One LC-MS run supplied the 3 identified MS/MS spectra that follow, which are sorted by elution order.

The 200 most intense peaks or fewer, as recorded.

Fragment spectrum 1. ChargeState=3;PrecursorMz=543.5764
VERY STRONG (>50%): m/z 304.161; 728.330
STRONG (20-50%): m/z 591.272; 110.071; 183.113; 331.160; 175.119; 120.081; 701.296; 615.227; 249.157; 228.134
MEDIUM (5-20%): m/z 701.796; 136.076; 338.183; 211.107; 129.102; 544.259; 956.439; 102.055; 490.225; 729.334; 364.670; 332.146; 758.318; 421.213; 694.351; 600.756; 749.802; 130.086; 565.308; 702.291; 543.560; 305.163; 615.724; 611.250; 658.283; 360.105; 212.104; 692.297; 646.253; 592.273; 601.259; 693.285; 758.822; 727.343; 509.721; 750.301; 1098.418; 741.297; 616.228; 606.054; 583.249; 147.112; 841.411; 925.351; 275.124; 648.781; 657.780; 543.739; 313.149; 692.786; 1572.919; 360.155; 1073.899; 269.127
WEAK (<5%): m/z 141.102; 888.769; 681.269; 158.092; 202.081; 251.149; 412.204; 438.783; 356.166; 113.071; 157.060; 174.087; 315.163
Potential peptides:
* LNSNDEDIHTAN(deam)ER: very strong
PTMs: deamidation on N12 | Share of listed intensity explained: 58% | Bonds covered: 11 of 13
Fragment ions: 304.161 is y2 | 728.330 is y6 | 591.272 is y5 | 110.071 is immonium H | 175.119 is y1 | 701.296 is y12²⁺ | 228.134 is b2 | 701.796 is y12²⁺+i | 211.107 is b2-NH3 | 956.439 is y8 | 102.055 is immonium E | 490.225 is y4 | 729.334 is y6+i | 364.670 is y6²⁺ | 758.318 is y13²⁺ | 421.213 is y7²⁺ | 600.756 is y10²⁺ | 749.802 is y13-NH3²⁺ | 305.163 is y2+i | 658.283 is y11²⁺+i | 360.105 is DED internal | 692.297 is y12-H2O²⁺ | 592.273 is y5+i | 601.259 is y10²⁺+i | 693.285 is y12-NH3²⁺+i | 758.822 is y13²⁺+i | 750.301 is y13-NH3²⁺+i | 841.411 is y7 | 648.781 is y11-H2O²⁺ | 657.780 is y11²⁺ | 692.786 is y12-NH3²⁺ | 158.092 is y1-NH3 | 202.081 is NS internal | 251.149 is IH internal | 412.204 is y7-H2O²⁺ | 174.087 is NS-CO internal | 315.163 is b3

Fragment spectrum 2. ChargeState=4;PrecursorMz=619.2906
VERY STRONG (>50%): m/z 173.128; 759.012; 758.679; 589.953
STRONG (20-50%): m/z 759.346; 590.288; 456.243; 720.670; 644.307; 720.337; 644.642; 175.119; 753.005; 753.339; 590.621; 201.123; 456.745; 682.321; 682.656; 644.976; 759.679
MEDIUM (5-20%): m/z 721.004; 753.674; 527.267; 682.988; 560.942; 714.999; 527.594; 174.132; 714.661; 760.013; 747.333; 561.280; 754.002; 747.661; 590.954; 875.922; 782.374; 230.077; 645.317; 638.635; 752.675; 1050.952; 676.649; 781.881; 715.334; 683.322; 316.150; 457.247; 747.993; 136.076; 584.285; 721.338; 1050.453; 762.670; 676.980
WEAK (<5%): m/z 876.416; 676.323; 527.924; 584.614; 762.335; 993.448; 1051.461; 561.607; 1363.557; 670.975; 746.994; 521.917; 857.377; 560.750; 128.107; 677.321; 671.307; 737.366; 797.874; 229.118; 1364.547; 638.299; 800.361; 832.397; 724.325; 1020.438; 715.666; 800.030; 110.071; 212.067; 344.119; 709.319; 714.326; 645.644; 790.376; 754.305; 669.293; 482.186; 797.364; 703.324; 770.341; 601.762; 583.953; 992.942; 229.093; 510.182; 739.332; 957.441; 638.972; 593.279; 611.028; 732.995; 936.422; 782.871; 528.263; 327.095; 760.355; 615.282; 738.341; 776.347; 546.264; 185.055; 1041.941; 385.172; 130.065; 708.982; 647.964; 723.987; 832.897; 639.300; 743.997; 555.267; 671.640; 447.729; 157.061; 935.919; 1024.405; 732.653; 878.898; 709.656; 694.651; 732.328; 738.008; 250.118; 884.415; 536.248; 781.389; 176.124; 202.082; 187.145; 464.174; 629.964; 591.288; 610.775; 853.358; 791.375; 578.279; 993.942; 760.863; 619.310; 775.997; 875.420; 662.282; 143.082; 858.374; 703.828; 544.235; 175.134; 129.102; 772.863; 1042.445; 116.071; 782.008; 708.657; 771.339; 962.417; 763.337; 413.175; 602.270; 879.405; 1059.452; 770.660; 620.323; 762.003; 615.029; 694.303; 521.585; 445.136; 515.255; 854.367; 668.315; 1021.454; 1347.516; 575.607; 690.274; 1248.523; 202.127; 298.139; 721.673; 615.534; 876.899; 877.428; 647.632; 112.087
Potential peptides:
* SLDNNYSTPNERGDHNRTLDR: strong
PTMs: none | Share of listed intensity explained: 64% | Bonds covered: 8 of 20
Fragment ions: 173.128 is a2 | 759.012 is y19³⁺+i | 758.679 is y19³⁺ | 589.953 is y15³⁺ | 759.346 is y19³⁺+2i | 590.288 is y15³⁺+i | 456.243 is y7²⁺ | 720.670 is y18³⁺+i | 644.307 is y16³⁺ | 720.337 is y18³⁺ | 644.642 is y16³⁺+i | 175.119 is y1 | 590.621 is y15³⁺+2i | 201.123 is b2 | 456.745 is y7²⁺+i | 682.321 is y17³⁺ | 682.656 is y17³⁺+i | 644.976 is y16³⁺+2i | 759.679 is y19³⁺+3i | 721.004 is y18³⁺+2i | 682.988 is y17³⁺+2i | 560.942 is y14³⁺ | 174.132 is a2+i | 561.280 is y14³⁺+i | 590.954 is y15³⁺+3i | 230.077 is DN internal | 781.881 is y13-NH3²⁺ | 683.322 is y17³⁺+3i | 316.150 is b3 | 457.247 is y7²⁺+2i | 136.076 is immonium Y | 721.338 is y18³⁺+3i | 676.323 is y11-NH3²⁺ | 229.118 is LD internal | 832.397 is y14-NH3²⁺ | 110.071 is immonium H | 344.119 is DNN internal | 669.293 is PNERGD internal | 229.093 is NN internal | 957.441 is y16-NH3²⁺ | 615.282 is precursor-NH3⁴⁺+i | 832.897 is y14-NH3²⁺+i | 447.729 is y7-NH3²⁺ | 176.124 is y1+i | 202.082 is DN-CO internal | 875.420 is y15-H2O²⁺ | 544.235 is b5 | 175.134 is a2+2i | 615.029 is precursor-NH3⁴⁺ | 690.274 is b6-NH3 | 202.127 is b2+i | 298.139 is b3-H2O | 615.534 is precursor-NH3⁴⁺+2i | 112.087 is immonium R-NH3

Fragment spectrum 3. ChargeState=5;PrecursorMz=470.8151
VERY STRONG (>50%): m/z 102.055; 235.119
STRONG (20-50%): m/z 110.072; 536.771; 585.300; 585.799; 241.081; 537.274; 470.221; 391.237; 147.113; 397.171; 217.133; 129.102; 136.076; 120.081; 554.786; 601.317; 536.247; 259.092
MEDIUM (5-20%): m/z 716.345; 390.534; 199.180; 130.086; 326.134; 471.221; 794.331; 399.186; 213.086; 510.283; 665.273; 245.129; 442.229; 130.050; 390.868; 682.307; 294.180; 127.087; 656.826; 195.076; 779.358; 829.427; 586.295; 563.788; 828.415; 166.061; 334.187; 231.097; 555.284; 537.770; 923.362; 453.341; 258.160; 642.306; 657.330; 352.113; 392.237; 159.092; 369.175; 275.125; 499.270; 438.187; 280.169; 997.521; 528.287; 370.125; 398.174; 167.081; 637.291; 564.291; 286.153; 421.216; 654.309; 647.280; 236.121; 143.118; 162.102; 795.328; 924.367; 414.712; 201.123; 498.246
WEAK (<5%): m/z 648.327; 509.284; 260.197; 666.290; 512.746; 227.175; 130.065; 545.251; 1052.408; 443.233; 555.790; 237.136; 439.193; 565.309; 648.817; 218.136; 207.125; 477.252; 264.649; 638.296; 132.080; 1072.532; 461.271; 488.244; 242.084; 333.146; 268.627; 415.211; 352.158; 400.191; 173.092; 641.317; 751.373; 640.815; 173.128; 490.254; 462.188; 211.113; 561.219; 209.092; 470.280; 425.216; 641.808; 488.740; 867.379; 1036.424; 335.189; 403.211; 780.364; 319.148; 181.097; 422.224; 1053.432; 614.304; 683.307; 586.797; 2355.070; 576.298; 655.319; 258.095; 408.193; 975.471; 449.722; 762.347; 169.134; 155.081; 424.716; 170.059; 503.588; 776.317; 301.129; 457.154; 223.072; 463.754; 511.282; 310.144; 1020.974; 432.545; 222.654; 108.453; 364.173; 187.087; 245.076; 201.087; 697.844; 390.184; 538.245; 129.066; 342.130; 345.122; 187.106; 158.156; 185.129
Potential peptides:
* PHVSDEEEEEPPFYHHPFK: very strong
PTMs: none | Share of listed intensity explained: 52% | Bonds covered: 16 of 18
Fragment ions: 102.055 is immonium E | 235.119 is b2 | 110.072 is immonium H | 536.771 is y8²⁺ | 585.300 is y9²⁺ | 585.799 is y9²⁺+i | 537.274 is y8²⁺+i | 391.237 is y3 | 147.113 is y1 | 129.102 is y1-H2O | 136.076 is immonium Y | 120.081 is immonium F | 536.247 is b5 | 390.534 is y9³⁺ | 130.086 is y1-NH3 | 471.221 is EPPF internal | 794.331 is b7 | 510.283 is y4-H2O | 390.868 is y9³⁺+i | 682.307 is PFYHH internal | 294.180 is y2 | 779.358 is PPFYHH internal | 586.295 is y9²⁺+2i | 828.415 is y6 | 334.187 is b3 | 923.362 is b8 | 642.306 is PPFYH internal | 392.237 is y3+i | 438.187 is YHH internal | 528.287 is y4 | 421.216 is b4 | 647.280 is b6-H2O | 236.121 is b2+i | 795.328 is b7+i | 924.367 is b8+i | 414.712 is y6²⁺ | 648.327 is y5-NH3 | 545.251 is PFYH internal | 1052.408 is b9 | 439.193 is HVSD internal | 207.125 is a2 | 264.649 is y4²⁺ | 1072.532 is y8 | 488.244 is y7²⁺ | 333.146 is b6²⁺ | 268.627 is b5²⁺ | 415.211 is y6²⁺+i | 641.317 is y10-H2O²⁺+i | 640.815 is y10-H2O²⁺ | 462.188 is b8²⁺ | 211.113 is b4²⁺ | 335.189 is b3+i | 403.211 is b4-H2O | 780.364 is PPFYHH internal+i | 683.307 is PFYHH internal+i | 586.797 is y9²⁺+3i | 408.193 is PFY internal | 975.471 is y7 | 776.317 is b7-H2O | 511.282 is y4-H2O+i

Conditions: The sample was obtained from Homo sapiens. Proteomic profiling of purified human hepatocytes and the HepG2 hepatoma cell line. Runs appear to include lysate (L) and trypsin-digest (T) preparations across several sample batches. Sample conditions: method: Q Exactive, LC-MS/MS. Digest: trypsin. Fragmentation method: HCD.